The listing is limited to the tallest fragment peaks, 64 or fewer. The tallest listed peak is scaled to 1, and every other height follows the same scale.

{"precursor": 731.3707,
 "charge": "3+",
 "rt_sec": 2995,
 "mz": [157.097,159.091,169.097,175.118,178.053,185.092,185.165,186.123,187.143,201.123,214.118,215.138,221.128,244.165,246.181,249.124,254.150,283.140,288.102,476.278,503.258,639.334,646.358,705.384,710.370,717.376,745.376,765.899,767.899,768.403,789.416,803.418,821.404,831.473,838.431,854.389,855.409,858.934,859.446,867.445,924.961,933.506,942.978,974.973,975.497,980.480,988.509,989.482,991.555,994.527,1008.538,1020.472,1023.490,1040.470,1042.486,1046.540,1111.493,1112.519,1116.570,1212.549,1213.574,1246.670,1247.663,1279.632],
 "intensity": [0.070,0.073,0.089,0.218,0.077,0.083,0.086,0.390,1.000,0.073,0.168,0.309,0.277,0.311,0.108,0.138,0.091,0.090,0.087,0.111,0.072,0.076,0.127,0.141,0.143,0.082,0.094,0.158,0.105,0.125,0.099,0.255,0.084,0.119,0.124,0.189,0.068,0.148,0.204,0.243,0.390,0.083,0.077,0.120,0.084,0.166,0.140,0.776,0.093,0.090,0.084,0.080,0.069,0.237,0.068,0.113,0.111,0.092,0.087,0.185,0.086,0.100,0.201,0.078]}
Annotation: y1 at 175.12 | a2 at 187.14 | b2 at 215.14 | y4 at 503.26 | y10++ at 646.36 | y6 at 745.38 | y12++ at 767.90 | y12++ isotope at 768.40 | y13++ at 803.42 | y14-NH3++ at 858.93 | y14++ at 867.45 | y15++ at 924.96 | y16-H2O++ at 980.48 | y16++ at 989.48
Assignment: TLEDQANEYRVKLEEAQR - confident
Theoretical neutral mass: 2191.0869 Da
Measured neutral mass: 2191.090 Da

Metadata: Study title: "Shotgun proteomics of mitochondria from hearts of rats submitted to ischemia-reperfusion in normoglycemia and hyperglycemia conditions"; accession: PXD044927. The analysed material came from Rattus norvegicus. The sample: material: cardiac mitochondria; treatment: ex vivo ischemia-reperfusion; medium: hyperglycemic Krebs-Henseleit buffer. Digestion was done with trypsin. The instrument used was Q Exactive HF.